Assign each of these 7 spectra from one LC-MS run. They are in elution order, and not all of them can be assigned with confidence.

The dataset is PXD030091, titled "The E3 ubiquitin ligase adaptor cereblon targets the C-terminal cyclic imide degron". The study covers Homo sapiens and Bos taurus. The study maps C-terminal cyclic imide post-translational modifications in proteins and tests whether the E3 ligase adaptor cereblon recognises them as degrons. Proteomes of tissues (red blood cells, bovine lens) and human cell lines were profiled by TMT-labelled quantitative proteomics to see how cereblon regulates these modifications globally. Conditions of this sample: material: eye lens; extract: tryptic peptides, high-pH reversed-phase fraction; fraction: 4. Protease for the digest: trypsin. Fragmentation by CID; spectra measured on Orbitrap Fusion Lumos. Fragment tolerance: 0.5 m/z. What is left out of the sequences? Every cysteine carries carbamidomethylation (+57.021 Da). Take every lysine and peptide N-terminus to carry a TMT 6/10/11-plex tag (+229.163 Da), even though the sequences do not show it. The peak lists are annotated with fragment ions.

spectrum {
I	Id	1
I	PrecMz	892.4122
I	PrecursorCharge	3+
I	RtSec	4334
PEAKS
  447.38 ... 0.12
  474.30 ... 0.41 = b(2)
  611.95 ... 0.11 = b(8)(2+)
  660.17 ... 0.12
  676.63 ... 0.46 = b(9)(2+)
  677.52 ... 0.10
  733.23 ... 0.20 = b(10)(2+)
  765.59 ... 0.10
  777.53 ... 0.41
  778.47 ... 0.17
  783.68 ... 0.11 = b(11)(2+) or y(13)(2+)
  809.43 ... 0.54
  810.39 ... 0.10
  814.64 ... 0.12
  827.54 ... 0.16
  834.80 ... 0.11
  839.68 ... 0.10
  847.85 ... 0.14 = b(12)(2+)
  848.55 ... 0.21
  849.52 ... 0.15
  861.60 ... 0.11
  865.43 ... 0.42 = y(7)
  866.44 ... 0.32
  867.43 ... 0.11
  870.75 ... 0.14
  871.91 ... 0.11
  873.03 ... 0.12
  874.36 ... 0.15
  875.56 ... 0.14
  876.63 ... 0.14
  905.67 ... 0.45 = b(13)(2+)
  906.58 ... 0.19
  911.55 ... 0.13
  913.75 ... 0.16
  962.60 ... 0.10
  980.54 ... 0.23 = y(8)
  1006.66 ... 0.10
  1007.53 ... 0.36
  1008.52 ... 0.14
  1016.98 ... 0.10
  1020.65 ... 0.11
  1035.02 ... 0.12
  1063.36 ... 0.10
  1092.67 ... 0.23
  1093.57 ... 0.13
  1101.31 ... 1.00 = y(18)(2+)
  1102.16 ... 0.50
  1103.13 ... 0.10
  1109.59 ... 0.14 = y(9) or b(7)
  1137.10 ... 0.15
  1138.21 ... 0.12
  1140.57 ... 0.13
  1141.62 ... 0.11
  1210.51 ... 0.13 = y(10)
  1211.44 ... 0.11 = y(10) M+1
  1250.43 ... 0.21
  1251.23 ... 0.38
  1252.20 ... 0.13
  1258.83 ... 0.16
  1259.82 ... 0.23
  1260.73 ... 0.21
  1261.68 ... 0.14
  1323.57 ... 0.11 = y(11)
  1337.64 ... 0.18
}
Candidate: EDYRGQMIEITEDCSSLQDR selected as M+1 (confidence 0.95)
PTMs: only the fixed ones; Chemical formula: C106[13C]4H177N30[15N]O42S2; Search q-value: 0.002; Protein match: Gamma-crystallin D (CRYGD, P08209); Organism: Bos taurus; Precursor neutral mass: 2674.215 Da (M+1 peak)

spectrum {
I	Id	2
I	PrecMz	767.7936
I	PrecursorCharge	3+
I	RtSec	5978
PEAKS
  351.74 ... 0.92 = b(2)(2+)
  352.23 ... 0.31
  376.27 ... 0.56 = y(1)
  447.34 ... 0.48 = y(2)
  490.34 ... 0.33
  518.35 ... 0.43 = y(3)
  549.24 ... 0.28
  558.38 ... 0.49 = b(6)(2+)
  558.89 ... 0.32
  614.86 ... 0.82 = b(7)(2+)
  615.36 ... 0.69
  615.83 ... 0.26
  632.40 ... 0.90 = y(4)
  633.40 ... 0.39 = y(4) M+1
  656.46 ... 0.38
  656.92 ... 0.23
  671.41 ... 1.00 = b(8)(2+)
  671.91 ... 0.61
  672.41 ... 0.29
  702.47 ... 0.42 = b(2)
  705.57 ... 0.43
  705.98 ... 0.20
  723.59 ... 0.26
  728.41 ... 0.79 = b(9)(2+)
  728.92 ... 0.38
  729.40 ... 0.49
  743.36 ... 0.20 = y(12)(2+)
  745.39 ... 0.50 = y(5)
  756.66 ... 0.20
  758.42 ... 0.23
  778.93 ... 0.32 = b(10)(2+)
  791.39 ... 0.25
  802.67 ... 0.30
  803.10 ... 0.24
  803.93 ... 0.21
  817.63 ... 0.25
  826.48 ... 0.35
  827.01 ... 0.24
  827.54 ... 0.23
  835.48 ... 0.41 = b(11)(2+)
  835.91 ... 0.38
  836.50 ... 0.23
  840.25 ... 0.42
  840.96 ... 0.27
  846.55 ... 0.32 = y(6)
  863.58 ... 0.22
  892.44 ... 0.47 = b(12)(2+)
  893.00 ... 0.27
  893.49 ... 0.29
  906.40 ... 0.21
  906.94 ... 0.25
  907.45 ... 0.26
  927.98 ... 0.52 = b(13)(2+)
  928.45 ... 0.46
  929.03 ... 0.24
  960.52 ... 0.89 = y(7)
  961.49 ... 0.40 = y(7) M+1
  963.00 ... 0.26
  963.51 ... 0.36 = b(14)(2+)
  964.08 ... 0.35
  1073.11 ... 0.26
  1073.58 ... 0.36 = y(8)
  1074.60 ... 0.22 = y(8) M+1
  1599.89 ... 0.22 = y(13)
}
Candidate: KN[Deamidated]NLGELINTLNAAK (confidence 0.90); else KNN[Deamidated]LGELINTLNAAK (confidence 0.05)
PTMs: deamidation on N2; Chemical formula: C93[13C]12H180N23[15N]3O30; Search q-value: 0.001; Protein match: Triosephosphate isomerase (TPI1, Q5E956); Organism: Bos taurus; Precursor neutral mass: 2300.359 Da

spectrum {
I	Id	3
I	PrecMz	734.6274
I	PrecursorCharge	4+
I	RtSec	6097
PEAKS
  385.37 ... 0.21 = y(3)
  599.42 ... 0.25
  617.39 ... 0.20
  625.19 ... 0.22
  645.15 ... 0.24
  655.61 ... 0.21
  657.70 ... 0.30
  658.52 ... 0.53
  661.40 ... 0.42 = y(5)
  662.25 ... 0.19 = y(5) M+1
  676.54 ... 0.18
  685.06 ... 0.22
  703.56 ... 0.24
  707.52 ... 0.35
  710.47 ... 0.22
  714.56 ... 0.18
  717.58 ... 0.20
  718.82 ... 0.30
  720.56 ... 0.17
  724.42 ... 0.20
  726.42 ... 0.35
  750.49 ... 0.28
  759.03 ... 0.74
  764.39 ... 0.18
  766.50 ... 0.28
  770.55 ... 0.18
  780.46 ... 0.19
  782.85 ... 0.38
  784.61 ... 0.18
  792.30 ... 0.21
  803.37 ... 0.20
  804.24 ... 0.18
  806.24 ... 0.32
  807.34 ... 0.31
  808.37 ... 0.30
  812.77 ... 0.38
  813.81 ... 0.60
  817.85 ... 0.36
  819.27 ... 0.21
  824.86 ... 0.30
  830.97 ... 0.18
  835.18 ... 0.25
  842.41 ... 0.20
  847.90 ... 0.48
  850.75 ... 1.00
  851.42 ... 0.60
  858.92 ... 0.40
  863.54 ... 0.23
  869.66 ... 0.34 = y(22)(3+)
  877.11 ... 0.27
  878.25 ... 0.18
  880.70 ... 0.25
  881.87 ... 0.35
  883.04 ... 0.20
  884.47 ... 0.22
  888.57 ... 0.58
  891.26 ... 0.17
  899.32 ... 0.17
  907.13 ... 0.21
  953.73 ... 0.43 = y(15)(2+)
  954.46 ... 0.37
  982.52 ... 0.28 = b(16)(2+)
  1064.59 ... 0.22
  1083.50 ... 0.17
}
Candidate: VEGGTWAVYERPNFAGYM[Oxidation]YILPR selected as M+1 (confidence 0.25)
Precursor neutral mass: 2934.480 Da (M+1 peak)

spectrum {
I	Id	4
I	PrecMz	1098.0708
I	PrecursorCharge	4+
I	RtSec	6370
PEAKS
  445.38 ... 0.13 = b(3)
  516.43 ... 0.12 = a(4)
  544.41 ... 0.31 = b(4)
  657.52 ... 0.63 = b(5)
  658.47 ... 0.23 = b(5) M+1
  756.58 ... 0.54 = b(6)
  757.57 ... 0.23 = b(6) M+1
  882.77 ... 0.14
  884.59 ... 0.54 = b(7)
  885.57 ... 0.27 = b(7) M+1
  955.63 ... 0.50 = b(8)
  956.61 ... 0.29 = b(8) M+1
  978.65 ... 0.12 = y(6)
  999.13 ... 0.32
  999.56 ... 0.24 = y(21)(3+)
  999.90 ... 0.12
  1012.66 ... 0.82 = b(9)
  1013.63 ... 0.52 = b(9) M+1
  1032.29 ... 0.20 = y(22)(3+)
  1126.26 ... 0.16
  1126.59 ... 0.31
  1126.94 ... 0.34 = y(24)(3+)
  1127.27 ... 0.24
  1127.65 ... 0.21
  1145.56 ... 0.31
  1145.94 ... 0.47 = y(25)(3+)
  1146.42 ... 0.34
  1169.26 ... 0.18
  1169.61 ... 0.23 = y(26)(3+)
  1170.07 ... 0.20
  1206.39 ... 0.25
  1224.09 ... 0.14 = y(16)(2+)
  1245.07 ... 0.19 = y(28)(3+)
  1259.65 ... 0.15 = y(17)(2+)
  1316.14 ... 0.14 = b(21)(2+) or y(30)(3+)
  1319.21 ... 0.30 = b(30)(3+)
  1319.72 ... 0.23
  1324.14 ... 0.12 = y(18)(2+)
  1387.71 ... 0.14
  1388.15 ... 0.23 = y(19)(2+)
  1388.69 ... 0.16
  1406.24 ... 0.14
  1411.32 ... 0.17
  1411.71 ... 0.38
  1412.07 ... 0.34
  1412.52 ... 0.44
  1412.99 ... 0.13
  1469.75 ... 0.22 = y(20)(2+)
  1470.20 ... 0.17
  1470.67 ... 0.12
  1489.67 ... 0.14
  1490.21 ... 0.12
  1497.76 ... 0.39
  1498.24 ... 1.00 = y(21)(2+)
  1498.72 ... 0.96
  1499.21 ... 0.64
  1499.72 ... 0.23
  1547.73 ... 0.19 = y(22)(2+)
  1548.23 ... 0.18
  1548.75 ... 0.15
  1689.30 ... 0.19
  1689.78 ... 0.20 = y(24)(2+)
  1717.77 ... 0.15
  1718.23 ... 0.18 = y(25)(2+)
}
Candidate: AGSVLVQAGPWVGYEQANCKGEQ[Deamidated]FVFEKGEYPR (confidence 0.45); else AGSVLVQAGPWVGYEQAN[Deamidated]CKGEQFVFEKGEYPR (confidence 0.40)
Precursor neutral mass: 4388.254 Da

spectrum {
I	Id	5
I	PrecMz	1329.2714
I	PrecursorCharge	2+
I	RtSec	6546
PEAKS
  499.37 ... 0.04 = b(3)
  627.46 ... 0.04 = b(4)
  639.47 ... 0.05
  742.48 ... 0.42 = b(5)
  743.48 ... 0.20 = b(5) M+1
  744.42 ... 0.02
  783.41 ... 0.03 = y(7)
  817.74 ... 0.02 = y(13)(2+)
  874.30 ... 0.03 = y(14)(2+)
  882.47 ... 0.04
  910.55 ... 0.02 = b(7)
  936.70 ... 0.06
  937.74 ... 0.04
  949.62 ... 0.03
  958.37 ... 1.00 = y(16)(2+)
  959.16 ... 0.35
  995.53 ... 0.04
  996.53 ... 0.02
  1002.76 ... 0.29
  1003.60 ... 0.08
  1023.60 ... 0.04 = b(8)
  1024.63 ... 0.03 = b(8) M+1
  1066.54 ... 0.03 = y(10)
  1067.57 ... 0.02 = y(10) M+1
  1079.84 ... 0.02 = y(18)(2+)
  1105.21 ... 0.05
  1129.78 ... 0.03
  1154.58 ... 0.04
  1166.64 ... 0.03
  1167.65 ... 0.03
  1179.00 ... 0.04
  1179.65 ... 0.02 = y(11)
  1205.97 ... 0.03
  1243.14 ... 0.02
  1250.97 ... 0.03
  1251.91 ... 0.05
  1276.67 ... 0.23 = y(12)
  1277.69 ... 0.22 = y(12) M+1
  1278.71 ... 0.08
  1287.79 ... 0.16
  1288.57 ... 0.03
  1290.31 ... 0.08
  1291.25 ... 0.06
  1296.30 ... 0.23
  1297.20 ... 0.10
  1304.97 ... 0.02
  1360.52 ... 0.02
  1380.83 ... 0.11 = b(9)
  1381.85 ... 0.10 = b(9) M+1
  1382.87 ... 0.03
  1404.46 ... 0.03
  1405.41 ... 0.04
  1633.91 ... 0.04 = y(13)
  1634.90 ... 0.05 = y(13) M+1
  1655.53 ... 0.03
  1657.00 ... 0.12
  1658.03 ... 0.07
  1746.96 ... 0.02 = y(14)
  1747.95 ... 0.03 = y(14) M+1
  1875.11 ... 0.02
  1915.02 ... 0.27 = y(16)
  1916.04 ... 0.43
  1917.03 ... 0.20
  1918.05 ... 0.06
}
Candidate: AVVQDPALKPLALVYGEATSR selected as M+1 (confidence 0.99)
PTMs: only the fixed ones; Chemical formula: C115[13C]8H204N28[15N]2O34; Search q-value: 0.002; Protein match: Carbonic anhydrase 2 (CA2, P00921); Organism: Bos taurus; Precursor neutral mass: 2656.528 Da (M+1 peak)

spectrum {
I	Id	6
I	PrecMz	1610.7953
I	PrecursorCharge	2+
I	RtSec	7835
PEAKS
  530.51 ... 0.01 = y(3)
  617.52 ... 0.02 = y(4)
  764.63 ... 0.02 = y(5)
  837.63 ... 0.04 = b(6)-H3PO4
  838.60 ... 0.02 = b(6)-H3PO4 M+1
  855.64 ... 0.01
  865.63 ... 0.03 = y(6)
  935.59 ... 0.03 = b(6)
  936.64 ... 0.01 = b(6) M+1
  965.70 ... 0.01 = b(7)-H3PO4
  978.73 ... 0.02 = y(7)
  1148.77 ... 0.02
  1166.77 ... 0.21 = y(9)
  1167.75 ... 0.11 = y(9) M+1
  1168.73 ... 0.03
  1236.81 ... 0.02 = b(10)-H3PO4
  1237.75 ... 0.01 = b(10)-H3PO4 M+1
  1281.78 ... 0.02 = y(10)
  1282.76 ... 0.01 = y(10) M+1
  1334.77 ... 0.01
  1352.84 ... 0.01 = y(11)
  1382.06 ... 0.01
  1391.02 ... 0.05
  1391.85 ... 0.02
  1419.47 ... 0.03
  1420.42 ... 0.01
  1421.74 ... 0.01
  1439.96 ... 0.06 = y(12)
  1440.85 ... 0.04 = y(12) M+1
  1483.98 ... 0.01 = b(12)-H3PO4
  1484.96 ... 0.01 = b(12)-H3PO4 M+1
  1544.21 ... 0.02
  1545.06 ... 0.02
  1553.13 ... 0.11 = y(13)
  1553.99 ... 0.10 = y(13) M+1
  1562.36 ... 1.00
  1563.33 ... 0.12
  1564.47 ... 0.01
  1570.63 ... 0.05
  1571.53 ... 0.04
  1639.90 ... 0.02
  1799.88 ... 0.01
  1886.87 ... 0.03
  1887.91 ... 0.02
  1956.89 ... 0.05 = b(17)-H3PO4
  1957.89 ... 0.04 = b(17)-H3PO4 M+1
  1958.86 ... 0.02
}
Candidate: LPS[Phospho]NVDQSALSCSLSADGMLTFSGPK (confidence 0.65); else LPSNVDQS[Phospho]ALSCSLSADGMLTFSGPK (confidence 0.15)
Precursor neutral mass: 3219.576 Da

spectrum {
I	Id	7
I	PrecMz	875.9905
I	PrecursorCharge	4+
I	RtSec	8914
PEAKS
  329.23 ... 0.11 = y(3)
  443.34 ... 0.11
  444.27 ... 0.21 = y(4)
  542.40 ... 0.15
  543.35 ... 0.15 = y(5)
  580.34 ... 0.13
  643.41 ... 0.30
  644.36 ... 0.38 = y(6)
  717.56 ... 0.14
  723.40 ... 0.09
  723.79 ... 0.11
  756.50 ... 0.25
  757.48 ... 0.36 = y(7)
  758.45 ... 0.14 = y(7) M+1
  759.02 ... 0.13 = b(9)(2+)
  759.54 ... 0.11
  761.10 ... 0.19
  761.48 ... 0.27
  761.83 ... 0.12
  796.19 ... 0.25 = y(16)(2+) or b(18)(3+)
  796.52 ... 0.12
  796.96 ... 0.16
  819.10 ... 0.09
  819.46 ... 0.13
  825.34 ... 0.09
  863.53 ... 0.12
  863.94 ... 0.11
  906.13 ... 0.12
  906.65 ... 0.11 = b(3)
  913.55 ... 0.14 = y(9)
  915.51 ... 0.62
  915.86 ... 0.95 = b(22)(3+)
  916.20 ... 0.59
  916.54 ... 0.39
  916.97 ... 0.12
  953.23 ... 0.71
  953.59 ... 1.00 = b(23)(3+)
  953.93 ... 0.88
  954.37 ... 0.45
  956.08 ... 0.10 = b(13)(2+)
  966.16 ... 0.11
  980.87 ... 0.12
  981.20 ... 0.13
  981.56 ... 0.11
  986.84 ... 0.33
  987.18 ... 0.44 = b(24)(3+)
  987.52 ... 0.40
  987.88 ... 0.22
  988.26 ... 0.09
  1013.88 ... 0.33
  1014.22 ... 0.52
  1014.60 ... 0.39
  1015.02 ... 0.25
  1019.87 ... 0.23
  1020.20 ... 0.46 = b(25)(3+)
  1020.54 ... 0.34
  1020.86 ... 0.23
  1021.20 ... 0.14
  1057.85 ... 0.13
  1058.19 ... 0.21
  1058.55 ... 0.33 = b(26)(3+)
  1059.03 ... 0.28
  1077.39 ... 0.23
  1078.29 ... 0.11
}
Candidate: KYRIPADVDPLAITSSLSSDGVLTVN[Deamidated]GPR (confidence 0.65); else KYRIPADVDPLAITSSLSSDGVLTVNGPR[Deamidated] (confidence 0.05)
Precursor neutral mass: 3499.933 Da